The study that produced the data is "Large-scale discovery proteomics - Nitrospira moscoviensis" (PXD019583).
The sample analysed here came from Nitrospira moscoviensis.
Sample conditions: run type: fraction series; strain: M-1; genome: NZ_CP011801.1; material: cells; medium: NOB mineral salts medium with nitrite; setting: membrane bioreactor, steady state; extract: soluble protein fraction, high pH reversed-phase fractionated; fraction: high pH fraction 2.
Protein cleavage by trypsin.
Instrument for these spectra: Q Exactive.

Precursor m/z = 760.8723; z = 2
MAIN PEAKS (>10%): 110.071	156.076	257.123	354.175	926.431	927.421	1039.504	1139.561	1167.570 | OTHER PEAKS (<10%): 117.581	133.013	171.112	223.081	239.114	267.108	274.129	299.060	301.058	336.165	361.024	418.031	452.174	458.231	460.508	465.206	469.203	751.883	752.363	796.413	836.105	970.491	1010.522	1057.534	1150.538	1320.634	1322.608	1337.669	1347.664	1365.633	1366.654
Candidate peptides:
* ETARPQQDLQPTH (99%)
Mods: none | Error: -5.2 ppm | Matched intensity: 70% | Bond coverage: 6 of 12 | Protein: Threonine--tRNA ligase (thrS, A0A0K2G831) | Location: 631-643 | Species: Nitrospira moscoviensis | Precursor neutral mass: 1519.730 Da | Order not fixed by the main ion series: E1-R4, P5-D8
Peak assignments: imm. H 110.07; y1 156.08; y2-18 239.11; y2 257.12; y3-18 336.17; y3 354.18; b4 458.23; y4-17 465.21; internal-PQQD 469.20; parent-17^2+ 752.36; b8 926.43; b9 1039.50; b10-17 1150.54; b10 1167.57; b12-18 1347.66